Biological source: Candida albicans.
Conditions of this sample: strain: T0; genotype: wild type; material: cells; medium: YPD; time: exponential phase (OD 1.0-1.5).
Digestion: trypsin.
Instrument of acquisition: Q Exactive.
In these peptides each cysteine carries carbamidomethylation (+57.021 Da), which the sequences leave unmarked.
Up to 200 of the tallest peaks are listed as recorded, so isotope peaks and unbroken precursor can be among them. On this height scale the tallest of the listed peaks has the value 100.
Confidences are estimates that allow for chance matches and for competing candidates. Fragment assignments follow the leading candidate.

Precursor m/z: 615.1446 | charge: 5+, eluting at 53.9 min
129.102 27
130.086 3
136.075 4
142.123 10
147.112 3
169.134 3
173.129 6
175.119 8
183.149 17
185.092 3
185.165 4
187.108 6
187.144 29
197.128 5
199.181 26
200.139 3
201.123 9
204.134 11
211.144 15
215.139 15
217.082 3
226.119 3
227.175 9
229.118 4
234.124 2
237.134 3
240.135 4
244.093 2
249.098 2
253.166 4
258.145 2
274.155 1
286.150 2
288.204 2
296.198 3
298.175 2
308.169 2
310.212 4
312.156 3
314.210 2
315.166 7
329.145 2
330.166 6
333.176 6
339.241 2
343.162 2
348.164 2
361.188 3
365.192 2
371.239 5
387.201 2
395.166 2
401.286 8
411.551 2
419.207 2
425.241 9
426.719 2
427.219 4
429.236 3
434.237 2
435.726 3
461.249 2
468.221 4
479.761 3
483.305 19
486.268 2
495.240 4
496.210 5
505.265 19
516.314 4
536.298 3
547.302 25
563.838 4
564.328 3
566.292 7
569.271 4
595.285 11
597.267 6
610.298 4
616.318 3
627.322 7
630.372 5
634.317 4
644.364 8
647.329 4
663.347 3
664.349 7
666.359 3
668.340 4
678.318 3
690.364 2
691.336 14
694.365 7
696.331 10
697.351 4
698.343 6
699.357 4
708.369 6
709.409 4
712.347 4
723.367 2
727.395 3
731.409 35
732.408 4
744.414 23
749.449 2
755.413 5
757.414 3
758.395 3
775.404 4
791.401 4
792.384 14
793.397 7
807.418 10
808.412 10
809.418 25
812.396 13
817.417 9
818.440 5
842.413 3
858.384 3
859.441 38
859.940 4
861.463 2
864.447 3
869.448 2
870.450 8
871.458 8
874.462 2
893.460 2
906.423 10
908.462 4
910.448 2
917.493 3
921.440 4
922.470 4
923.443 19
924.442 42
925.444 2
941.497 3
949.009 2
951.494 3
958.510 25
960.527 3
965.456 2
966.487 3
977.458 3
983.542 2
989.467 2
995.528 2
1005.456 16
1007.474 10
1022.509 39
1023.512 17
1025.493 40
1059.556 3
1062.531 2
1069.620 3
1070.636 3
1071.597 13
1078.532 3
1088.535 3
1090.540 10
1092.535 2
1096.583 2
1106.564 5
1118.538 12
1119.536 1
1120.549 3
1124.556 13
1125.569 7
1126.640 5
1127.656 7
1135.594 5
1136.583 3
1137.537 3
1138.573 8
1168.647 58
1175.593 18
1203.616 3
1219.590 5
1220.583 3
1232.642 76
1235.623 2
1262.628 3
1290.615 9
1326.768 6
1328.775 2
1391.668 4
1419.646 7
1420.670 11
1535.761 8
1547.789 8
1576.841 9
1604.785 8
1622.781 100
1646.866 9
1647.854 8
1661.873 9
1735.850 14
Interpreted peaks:
y1	175.119
y2	288.204
y3	401.286
y4	516.314
y5	644.364
y6	731.409
y9	1069.620
y10	1126.640
y10++	563.838
y12	1326.768
b5	627.322
b6	755.413
b7	870.450
b7++	435.726
b8	983.542
b11++	663.347
b14	1646.866
b2-NH3	253.166
b5-NH3	610.298
b7-H2O++	426.719
b7-NH3++	427.219
b8-NH3	966.487
b15-H2O++	864.447
b16-NH3++	908.462
a3	371.239
y6 isotope	732.408
b7 isotope	871.458
Best hit: LRENNKDLVENIHAVSIGPLKSQDILR
Certainty: high
Could also be: none close
Modifications: none
Chemical formula: C133H227N41O42
Precursor error: -0.7 ppm
Bond coverage: 15 of 26
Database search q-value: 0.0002
Protein: Probable electron transfer flavoprotein subunit beta (CAALFM_CR09510CA, A0A1D8PTZ6)
Protein positions: 53-79
Neutral mass: 3070.687 Da
Order taken from the database: L1-N5, V9-N11, I12-A14, S16-I17, P19-K21